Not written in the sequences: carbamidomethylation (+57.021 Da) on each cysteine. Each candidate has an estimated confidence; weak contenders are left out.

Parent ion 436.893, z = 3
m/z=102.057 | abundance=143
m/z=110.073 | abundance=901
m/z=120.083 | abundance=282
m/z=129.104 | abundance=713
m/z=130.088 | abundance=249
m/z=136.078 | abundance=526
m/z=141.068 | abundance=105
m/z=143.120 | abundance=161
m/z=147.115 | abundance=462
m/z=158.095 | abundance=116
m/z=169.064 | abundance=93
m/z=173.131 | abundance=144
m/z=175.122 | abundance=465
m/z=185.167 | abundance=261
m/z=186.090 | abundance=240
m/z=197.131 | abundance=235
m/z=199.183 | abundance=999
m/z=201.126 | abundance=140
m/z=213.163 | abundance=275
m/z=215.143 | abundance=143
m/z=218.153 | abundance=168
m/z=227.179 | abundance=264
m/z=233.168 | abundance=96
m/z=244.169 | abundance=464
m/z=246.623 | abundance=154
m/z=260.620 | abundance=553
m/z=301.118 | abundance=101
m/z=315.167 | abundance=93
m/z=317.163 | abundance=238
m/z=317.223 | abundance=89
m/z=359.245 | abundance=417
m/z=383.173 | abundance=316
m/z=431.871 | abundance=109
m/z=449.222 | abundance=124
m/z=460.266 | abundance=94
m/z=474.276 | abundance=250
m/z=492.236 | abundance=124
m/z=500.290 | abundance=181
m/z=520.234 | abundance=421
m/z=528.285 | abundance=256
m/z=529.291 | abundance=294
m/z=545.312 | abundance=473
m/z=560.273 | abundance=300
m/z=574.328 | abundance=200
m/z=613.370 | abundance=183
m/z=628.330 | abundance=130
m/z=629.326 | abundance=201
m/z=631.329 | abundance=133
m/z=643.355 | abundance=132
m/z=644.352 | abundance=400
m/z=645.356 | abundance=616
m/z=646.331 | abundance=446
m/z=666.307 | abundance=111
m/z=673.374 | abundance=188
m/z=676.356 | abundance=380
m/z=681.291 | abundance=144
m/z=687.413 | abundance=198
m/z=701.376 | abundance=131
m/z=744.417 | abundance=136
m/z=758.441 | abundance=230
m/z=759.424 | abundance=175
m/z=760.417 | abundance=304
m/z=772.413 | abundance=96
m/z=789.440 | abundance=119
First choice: HSSAHLMAN(deam)ALR (prob. 99%)
Matched intensity: 30%
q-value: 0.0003
Precursor neutral mass: 1307.657 Da
Assigned peaks: [(110.073, "immonium H"), (158.095, "y1-NH3"), (175.122, "y1"), (260.620, "b5++"), (317.163, "b6++"), (359.245, "y3"), (383.173, "b4"), (474.276, "y4"), (492.236, "a5"), (520.234, "b5"), (528.285, "y5-NH3"), (545.312, "y5"), (676.356, "y6"), (772.413, "y7-NH3"), (789.440, "y7")]

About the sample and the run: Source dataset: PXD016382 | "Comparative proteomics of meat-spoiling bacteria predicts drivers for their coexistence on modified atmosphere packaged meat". Protease for the digest: trypsin. Tandem mass spectra were obtained on Q Exactive HF-X by means of HCD fragmentation.